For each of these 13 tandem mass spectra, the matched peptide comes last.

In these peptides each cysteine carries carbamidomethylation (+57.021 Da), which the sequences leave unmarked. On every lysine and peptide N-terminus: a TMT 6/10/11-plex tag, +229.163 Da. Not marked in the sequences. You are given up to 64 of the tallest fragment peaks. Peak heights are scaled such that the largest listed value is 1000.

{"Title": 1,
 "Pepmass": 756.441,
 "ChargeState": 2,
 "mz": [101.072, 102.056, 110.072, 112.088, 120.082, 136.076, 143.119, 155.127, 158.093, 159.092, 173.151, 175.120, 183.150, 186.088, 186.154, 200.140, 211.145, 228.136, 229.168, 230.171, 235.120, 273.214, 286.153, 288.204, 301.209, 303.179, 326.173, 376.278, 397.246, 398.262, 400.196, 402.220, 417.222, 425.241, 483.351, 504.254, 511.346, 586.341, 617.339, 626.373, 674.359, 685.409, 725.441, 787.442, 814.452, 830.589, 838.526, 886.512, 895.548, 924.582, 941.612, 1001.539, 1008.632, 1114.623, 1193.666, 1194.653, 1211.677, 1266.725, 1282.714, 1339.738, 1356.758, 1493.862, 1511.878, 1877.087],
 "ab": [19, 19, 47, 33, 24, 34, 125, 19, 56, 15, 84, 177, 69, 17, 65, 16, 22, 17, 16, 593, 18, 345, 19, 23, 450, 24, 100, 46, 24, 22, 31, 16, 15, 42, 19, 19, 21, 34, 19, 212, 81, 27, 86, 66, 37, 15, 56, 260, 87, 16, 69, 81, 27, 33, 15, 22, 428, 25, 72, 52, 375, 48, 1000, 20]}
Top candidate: APIDVLGLSNGAR (confidence 99%)
Modifications: only the fixed ones
Neutral mass: 1510.867 Da
Residues the ladder does not order: none
Interpreted peaks:
ion	m/z
R-NH3 immonium	112.09
y1-NH3	158.09
y1	175.12
PI-CO internal	183.15
PI internal	211.15
cleaved tag	230.17
a1	273.21
y3-NH3	286.15
b1	301.21
y3	303.18
PID internal	326.17
b2	398.26
y4-NH3	400.20
y4	417.22
PIDV internal	425.24
a3	483.35
y5	504.25
b3	511.35
y6	617.34
b4	626.37
y7	674.36
b5	725.44
y8	787.44
b6	838.53
y9	886.51
b7	895.55
y10	1001.54
b8	1008.63
y11	1114.62
y12-H2O	1193.67
y12-NH3	1194.65
y12	1211.68
b11	1266.73
prec	1511.88

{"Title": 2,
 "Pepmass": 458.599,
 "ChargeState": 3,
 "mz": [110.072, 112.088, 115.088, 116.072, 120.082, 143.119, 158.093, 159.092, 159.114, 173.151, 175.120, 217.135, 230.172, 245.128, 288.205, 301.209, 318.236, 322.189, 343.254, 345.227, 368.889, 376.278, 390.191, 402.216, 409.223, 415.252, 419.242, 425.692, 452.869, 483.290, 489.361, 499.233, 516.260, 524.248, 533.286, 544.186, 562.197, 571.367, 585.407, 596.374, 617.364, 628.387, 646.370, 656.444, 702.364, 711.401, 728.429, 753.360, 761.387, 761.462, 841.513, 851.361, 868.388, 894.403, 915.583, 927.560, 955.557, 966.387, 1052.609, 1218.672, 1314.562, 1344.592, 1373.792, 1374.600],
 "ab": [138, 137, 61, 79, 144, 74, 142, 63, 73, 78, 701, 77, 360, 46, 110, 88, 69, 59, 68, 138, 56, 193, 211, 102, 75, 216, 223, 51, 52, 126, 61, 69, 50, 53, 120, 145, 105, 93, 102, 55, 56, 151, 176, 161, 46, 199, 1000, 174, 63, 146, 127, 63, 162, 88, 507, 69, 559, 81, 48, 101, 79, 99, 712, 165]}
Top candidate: RGGLDINPFR (confidence 99%)
Modifications: only the fixed ones
Neutral mass: 1372.775 Da
Residues the ladder does not order: R1-D5
Interpreted peaks:
ion	m/z
R-NH3 immonium	112.09
F immonium	120.08
y1-NH3	158.09
y1	175.12
cleaved tag	230.17
y2	322.19
y3-NH3	402.22
y3	419.24
b3-NH3	483.29
y4-NH3	516.26
y4	533.29
b4-NH3	596.37
y5	646.37
b5-NH3	711.40
b5	728.43
b6	841.51
a7	927.56
b7	955.56
b8	1052.61
prec	1373.79

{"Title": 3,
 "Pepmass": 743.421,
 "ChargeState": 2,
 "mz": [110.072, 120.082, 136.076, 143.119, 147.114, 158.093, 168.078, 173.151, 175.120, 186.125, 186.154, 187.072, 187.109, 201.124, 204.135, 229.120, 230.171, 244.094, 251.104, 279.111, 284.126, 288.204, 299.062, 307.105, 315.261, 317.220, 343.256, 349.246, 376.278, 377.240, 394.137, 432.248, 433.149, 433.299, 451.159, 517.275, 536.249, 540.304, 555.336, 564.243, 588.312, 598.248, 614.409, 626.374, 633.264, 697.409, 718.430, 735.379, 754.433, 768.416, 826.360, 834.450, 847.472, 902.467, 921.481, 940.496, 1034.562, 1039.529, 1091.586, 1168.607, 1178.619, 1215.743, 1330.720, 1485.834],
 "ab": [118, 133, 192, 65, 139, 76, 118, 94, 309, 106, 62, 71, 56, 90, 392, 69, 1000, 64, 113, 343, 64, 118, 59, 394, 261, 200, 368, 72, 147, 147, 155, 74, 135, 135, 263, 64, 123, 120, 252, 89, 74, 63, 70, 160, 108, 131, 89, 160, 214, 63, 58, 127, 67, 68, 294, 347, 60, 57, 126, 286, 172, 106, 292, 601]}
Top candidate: FYVEGVEGK (confidence 90%)
Modifications: only the fixed ones
Neutral mass: 1484.827 Da
Residues the ladder does not order: G5-E7
Interpreted peaks:
ion	m/z
F immonium	120.08
Y immonium	136.08
cleaved tag	230.17
a1	349.25
y1	376.28
b1	377.24
y2	433.30
b2	540.30
y5	718.43
b4	768.42
y6	847.47
prec	1485.83

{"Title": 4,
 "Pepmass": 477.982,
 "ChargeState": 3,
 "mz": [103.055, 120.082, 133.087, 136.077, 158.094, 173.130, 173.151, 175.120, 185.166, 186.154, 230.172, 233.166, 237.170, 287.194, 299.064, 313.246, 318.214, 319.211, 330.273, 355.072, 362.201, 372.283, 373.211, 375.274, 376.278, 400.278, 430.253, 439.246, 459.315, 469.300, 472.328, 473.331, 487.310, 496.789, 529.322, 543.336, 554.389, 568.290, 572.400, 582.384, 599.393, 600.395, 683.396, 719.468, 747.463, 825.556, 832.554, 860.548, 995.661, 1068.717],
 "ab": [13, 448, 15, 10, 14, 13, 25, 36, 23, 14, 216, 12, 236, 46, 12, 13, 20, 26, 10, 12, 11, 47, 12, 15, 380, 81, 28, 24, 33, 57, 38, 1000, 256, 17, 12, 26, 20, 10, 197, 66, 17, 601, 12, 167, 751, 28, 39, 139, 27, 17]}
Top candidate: GISLFIVPK (confidence 99%)
Modifications: only the fixed ones
Neutral mass: 1430.924 Da
Residues the ladder does not order: none
Interpreted peaks:
ion	m/z
F immonium	120.08
cleaved tag	230.17
y2++	237.17
b1	287.19
a2	372.28
y1	376.28
b2	400.28
a3	459.32
b3-H2O	469.30
y2	473.33
b3	487.31
y3-H2O	554.39
y3	572.40
b4-H2O	582.38
b4	600.40
a5	719.47
b5	747.46
y5	832.55
b6	860.55

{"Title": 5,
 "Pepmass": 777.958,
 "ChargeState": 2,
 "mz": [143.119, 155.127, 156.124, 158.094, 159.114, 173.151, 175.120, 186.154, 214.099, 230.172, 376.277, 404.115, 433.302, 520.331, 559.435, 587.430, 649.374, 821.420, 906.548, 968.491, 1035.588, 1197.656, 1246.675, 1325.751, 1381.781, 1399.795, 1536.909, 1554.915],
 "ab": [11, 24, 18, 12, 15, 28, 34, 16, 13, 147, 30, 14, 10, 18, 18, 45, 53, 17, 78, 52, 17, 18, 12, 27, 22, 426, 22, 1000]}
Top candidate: KFGDESGK (confidence 99%)
Modifications: only the fixed ones
Neutral mass: 1553.901 Da
Residues the ladder does not order: G3-D4
Interpreted peaks:
ion	m/z
cleaved tag	230.17
y1	376.28
y2	433.30
y3	520.33
a1	559.44
b1	587.43
y4	649.37
y6	821.42
b4	906.55
y7	968.49
b5	1035.59
prec	1554.92

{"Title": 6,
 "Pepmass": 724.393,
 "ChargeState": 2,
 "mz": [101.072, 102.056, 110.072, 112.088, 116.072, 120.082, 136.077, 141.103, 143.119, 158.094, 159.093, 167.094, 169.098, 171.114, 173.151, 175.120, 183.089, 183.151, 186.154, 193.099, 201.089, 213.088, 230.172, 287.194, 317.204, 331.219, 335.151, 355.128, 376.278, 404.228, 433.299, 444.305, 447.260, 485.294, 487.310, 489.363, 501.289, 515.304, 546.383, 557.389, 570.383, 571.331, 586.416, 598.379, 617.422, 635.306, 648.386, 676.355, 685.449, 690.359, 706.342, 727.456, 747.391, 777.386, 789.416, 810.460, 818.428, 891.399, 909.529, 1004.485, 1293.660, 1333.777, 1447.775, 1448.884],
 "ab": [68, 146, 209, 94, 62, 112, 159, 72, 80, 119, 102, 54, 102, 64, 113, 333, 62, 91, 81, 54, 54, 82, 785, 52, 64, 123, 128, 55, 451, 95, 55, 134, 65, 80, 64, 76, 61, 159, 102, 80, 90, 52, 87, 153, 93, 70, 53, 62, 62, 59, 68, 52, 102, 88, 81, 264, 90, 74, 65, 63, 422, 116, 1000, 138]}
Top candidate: TLLAGLGEECR (confidence 90%)
Modifications: only the fixed ones
Neutral mass: 1446.771 Da
Residues the ladder does not order: A4-G5, L6-E9
Interpreted peaks:
ion	m/z
E immonium	102.06
R-NH3 immonium	112.09
y1-NH3	158.09
y1	175.12
cleaved tag	230.17
b1	331.22
y2	335.15
b2	444.31
b3	557.39
b5	685.45
y8	891.40
y9	1004.49

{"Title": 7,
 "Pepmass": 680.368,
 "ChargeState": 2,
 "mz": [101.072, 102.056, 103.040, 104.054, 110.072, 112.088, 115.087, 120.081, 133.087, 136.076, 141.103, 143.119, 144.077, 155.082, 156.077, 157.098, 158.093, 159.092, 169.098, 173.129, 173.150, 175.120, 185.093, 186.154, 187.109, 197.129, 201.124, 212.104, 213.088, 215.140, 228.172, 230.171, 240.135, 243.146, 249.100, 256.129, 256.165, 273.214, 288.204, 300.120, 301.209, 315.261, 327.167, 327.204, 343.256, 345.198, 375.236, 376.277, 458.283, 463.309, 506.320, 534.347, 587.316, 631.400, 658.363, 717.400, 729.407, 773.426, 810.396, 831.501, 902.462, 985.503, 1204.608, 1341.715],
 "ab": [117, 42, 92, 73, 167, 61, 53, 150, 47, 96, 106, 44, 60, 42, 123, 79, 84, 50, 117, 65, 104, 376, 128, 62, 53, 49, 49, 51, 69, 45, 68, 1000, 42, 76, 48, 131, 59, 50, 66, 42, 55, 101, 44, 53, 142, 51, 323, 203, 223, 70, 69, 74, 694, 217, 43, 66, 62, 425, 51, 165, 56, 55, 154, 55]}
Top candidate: LDVTDPDSIR (confidence 99%)
Modifications: only the fixed ones
Neutral mass: 1358.721 Da
Residues the ladder does not order: V3-D5, P6-D7
Interpreted peaks:
ion	m/z
R-NH3 immonium	112.09
y1-NH3	158.09
y1	175.12
cleaved tag	230.17
y2	288.20
PDS internal	300.12
a1	315.26
b1	343.26
y3	375.24
b2	458.28
y5	587.32
b5	773.43
y8	902.46
b7	985.50

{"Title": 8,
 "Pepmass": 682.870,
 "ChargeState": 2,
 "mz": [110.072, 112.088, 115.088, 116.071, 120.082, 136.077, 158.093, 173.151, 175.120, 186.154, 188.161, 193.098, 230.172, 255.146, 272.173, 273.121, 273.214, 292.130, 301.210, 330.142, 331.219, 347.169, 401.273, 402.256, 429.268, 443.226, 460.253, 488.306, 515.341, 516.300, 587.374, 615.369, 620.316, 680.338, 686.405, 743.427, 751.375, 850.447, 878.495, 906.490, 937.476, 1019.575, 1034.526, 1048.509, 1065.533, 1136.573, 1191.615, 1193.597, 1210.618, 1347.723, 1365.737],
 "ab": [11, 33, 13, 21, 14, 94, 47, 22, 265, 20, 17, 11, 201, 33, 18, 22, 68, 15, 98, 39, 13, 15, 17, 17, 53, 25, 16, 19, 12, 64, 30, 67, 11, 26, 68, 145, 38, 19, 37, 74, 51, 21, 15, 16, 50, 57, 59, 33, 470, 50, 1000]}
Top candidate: TALTEFSNPR (confidence 90%)
Modifications: only the fixed ones
Neutral mass: 1363.725 Da
Residues the ladder does not order: T4-E5, F6-N8
Interpreted peaks:
ion	m/z
R-NH3 immonium	112.09
F immonium	120.08
y1-NH3	158.09
y1	175.12
cleaved tag	230.17
y2-NH3	255.15
y2	272.17
b1	331.22
b2	402.26
b3	515.34
y5	620.32
y9	1034.53

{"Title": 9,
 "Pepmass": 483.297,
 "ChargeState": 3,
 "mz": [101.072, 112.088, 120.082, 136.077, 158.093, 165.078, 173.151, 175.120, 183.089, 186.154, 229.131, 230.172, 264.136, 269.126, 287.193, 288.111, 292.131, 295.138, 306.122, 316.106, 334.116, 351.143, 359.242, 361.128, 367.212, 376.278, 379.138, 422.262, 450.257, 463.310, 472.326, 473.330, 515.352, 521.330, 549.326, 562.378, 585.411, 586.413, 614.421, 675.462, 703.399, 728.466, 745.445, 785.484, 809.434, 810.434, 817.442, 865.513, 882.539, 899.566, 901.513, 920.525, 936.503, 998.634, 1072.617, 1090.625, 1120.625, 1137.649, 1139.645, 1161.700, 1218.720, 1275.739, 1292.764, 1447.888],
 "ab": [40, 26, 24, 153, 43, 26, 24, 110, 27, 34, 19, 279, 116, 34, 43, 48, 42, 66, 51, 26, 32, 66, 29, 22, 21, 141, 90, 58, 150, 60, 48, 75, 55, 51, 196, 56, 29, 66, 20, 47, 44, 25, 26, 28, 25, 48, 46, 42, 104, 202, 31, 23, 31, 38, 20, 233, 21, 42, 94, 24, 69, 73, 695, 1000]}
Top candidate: GYVPGNVRK (confidence 99%)
Modifications: only the fixed ones
Neutral mass: 1446.869 Da
Residues the ladder does not order: P4-G5, V7-R8
Interpreted peaks:
ion	m/z
R-NH3 immonium	112.09
Y immonium	136.08
cleaved tag	230.17
PGN internal	269.13
b1	287.19
y1	376.28
a2	422.26
b2	450.26
y2-NH3	515.35
a3	521.33
b3	549.33
y3-NH3	614.42
b5	703.40
y4-NH3	728.47
y5-NH3	785.48
b6	817.44
y6-NH3	882.54
y6	899.57
y7	998.63
b8	1072.62
y8	1161.70
prec	1447.89

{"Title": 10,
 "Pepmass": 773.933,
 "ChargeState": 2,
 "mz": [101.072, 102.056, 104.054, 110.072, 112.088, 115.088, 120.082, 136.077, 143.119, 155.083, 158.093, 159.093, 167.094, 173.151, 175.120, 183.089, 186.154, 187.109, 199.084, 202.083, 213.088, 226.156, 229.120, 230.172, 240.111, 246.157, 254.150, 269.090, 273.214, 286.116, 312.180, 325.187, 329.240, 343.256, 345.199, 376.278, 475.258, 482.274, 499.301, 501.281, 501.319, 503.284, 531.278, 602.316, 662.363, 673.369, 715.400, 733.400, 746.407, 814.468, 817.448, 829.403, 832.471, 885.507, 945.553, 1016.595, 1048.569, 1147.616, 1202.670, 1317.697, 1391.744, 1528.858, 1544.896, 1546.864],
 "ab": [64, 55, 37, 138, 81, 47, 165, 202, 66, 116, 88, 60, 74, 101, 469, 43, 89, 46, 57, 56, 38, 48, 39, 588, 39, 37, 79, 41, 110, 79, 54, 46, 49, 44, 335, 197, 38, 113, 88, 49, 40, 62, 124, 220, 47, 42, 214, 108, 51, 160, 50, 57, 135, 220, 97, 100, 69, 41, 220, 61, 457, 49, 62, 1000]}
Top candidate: DWAIVAYPGVAR (confidence 99%)
Modifications: only the fixed ones
Neutral mass: 1545.851 Da
Residues the ladder does not order: P8-V10
Interpreted peaks:
ion	m/z
R-NH3 immonium	112.09
Y immonium	136.08
PG internal	155.08
y1-NH3	158.09
W immonium	159.09
y1	175.12
cleaved tag	230.17
y2	246.16
PGV internal	254.15
PGVA internal	325.19
b1	345.20
y5-NH3	482.27
y5	499.30
a2	503.28
b2	531.28
b3	602.32
y6	662.36
b4	715.40
y7	733.40
b5	814.47
y8	832.47
b6	885.51
y9	945.55
y10	1016.60
b7	1048.57
y11	1202.67
prec	1546.86

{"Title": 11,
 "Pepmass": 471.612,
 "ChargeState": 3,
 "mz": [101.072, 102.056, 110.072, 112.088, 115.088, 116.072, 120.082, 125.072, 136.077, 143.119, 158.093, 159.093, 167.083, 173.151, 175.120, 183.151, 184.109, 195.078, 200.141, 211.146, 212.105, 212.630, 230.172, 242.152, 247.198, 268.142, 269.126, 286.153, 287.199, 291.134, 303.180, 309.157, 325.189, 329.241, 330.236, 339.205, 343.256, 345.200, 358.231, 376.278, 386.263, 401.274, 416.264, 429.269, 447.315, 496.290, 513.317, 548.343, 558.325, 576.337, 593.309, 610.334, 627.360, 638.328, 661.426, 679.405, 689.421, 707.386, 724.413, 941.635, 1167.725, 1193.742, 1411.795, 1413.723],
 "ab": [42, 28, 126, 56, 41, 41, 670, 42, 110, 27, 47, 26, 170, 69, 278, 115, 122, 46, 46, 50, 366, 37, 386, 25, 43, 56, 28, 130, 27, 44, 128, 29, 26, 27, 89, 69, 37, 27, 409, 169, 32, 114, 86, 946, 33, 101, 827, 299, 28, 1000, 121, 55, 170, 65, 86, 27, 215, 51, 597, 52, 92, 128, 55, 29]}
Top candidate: QAFIPNPIQR (confidence 99%)
Modifications: only the fixed ones
Neutral mass: 1411.814 Da
Residues the ladder does not order: none
Interpreted peaks:
ion	m/z
Q immonium	101.07
R-NH3 immonium	112.09
F immonium	120.08
y1-NH3	158.09
y1	175.12
IP-CO internal	183.15
PN-CO internal	184.11
IP internal	211.15
PN internal	212.11
cleaved tag	230.17
IQ internal	242.15
y2-NH3	286.15
y2	303.18
PNP internal	309.16
IPN internal	325.19
a1	330.24
PIQ internal	339.21
b1	358.23
a2	401.27
y3	416.26
b2	429.27
y4-NH3	496.29
y4	513.32
a3	548.34
b3-H2O	558.33
b3	576.34
y5-NH3	610.33
y5	627.36
a4	661.43
b4	689.42
y6-NH3	707.39
y6	724.41

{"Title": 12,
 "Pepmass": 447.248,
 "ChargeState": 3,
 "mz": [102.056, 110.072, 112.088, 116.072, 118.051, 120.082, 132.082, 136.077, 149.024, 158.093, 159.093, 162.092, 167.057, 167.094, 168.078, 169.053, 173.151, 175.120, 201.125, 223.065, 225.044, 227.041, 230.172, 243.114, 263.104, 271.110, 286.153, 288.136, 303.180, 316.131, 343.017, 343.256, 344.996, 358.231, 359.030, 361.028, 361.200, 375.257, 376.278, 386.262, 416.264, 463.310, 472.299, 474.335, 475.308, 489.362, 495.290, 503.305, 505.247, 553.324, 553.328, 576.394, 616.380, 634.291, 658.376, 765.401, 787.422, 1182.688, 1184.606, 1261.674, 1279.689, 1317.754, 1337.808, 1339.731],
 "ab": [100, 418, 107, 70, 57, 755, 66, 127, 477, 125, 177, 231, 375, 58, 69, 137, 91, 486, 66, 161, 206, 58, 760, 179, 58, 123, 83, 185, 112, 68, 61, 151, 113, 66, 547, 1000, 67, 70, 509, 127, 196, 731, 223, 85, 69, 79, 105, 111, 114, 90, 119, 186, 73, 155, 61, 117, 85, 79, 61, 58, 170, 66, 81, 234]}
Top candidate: LEWEHIQR (confidence 99%)
Modifications: only the fixed ones
Neutral mass: 1338.722 Da
Residues the ladder does not order: none
Interpreted peaks:
ion	m/z
E immonium	102.06
H immonium	110.07
R-NH3 immonium	112.09
y1-NH3	158.09
W immonium	159.09
y1	175.12
cleaved tag	230.17
y2-NH3	286.15
y2	303.18
b1	343.26
y3	416.26
b2	472.30
y4	553.32
b3	658.38
b4	787.42
prec	1339.73

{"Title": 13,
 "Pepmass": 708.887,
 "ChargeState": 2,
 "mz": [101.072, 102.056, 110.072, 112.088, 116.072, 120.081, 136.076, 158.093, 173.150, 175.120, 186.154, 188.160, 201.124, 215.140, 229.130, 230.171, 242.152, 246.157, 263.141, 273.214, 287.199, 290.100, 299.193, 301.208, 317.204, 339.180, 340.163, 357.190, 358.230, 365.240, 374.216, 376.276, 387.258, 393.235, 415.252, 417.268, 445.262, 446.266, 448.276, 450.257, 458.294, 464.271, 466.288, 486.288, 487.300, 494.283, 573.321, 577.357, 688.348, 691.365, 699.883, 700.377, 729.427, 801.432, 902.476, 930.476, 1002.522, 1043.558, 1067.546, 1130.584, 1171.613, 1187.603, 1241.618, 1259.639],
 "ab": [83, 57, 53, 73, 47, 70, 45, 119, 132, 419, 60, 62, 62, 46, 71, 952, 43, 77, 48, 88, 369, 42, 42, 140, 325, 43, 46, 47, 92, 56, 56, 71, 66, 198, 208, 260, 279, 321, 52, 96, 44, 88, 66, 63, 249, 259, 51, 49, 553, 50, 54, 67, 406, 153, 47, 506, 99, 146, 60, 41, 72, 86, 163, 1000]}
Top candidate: GQASDIEIQAR (confidence 99%)
Modifications: only the fixed ones
Neutral mass: 1415.759 Da
Residues the ladder does not order: none
Interpreted peaks:
ion	m/z
Q immonium	101.07
E immonium	102.06
R-NH3 immonium	112.09
y1-NH3	158.09
y1	175.12
y2-NH3	229.13
cleaved tag	230.17
y2	246.16
y3-NH3	357.19
y3	374.22
a2	387.26
b2	415.25
a3	458.29
b3	486.29
y4	487.30
b4	573.32
b5	688.35
prec-H2O++	699.88
prec-NH3++	700.38
y6	729.43
b6	801.43
a7	902.48
b7	930.48
y9	1002.52
b8	1043.56
y10	1130.58
b9	1171.61

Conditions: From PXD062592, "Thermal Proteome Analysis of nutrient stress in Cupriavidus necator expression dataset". Origin (species): Cupriavidus necator H16. The protease used was trypsin. The instrument in this experiment was Q Exactive. Fragment m/z values are singly charged equivalents where a charge could be assigned, and as recorded otherwise.